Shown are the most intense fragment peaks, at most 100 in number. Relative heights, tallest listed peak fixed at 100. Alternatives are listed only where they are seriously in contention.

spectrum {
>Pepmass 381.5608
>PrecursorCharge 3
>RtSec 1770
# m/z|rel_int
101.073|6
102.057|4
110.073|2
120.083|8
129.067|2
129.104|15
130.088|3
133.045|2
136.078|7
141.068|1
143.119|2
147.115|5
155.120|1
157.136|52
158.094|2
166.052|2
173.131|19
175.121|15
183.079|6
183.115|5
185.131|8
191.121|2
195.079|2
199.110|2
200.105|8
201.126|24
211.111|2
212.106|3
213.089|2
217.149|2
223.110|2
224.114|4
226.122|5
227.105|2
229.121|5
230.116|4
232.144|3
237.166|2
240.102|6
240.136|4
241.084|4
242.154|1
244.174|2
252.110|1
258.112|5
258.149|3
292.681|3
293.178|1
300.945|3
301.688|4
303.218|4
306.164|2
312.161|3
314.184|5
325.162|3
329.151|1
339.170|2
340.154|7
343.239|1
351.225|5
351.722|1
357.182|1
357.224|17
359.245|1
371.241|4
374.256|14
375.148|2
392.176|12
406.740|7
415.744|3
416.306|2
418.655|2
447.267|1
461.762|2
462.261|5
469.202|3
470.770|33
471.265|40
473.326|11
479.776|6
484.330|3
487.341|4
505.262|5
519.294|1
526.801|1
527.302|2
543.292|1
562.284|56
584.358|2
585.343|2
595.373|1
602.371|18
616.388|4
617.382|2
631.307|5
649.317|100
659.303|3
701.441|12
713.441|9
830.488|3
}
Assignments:
- 175.121: y1 +R
- 303.218: y2 +K
- 374.256: y3 +A
- 473.326: y4 +V
- 237.166: y4²⁺
- 602.371: y5 +E
- 301.688: y5²⁺
- 701.441: y6 +V
- 351.225: y6²⁺
- 830.488: y7 +E
- 415.744: y7²⁺
- 479.776: y8²⁺ +Q
- 185.131: b2 +AI
- 158.094: y1-NH3
- 584.358: y5-H2O
- 585.343: y5-NH3
- 292.681: y5-H2O²⁺
- 293.178: y5-NH3²⁺
- 406.740: y7-H2O²⁺
- 470.770: y8-H2O²⁺
- 471.265: y8-NH3²⁺
- 157.136: a2
- 339.170: QEV-H2O internal
- 357.182: QEV internal
- 101.073: imm. Q
- 102.057: imm. E
Top hit: AIQEVEVAKR - almost certain, 99%
Monoisotopic mass: 1141.6455 Da
Share of listed intensity explained: 36%
Bonds covered: 8 of 9
Protein: CCA-adding enzyme (cca, A0AAW9JY30)
Location: 280-289
Measured neutral mass: 1141.661 Da
Residues whose order the peaks leave open: A1-I2
Looks chimeric with: AQEVPEAIRK, 3+, precursor 380.89. Ions: y1 147.115, b2 200.105, b3 329.151, y3 416.306, y4 487.341, y5 616.388, y6 713.441

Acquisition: Experimental condition: material: bacterial cells; medium: meat simulation medium; time: exponential growth phase. Digestion: trypsin. The measurements used Q Exactive HF-X as the mass spectrometer and HCD for fragmentation.